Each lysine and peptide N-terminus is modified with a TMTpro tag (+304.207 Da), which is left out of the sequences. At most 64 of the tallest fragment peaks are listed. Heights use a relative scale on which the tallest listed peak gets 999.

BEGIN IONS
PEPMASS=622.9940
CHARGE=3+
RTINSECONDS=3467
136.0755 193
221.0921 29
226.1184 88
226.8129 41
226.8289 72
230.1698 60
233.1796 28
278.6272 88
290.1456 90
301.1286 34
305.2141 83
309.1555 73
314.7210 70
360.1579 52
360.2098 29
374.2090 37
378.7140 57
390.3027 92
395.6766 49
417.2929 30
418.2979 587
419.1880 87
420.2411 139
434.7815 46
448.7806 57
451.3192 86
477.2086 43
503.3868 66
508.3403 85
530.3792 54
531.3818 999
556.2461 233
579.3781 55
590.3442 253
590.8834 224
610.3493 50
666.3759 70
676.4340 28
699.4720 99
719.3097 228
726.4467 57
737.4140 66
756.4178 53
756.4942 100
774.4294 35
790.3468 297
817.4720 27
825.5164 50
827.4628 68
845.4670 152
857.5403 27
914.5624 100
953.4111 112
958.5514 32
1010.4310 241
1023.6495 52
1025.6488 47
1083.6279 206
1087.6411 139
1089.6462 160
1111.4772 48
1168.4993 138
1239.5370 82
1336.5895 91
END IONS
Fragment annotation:
* 290.1456 = y2
* 419.1880 = y3
* 556.2461 = y4
* 278.6272 = y4 2+
* 719.3097 = y5
* 360.1579 = y5 2+
* 790.3468 = y6
* 395.6766 = y6 2+
* 953.4111 = y7
* 477.2086 = y7 2+
* 1010.4310 = y8
* 1111.4772 = y9
* 1168.4993 = y10
* 1239.5370 = y11
* 1336.5895 = y12
* 418.2979 = b1
* 531.3818 = b2
* 699.4720 = b4
* 756.4942 = b5
* 857.5403 = b6
* 914.5624 = b7
* 390.3027 = a1
* 503.3868 = a2
* 221.0921 = internal-GY
* 226.1184 = internal-PAG
* 301.1286 = internal-YH
* 136.0755 = immonium Y
* 305.2141 = tag ion
Peptide matches:
  LIPAGTGYAYHQ[Deamidated]DR - confident
Mods: deamidation on Q12
Molecular formula: C78[13C]7H128N20[15N]2O25
Calculated mass: 1865.9597 Da
Intensity explained: 61%
Backbone bonds with an ion: 12 of 13
Precursor neutral mass: 1865.960 Da
Order not fixed by the main ion series: D13-R14

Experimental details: The peptides result from digestion with trypsin. Data were collected on Orbitrap Fusion Lumos.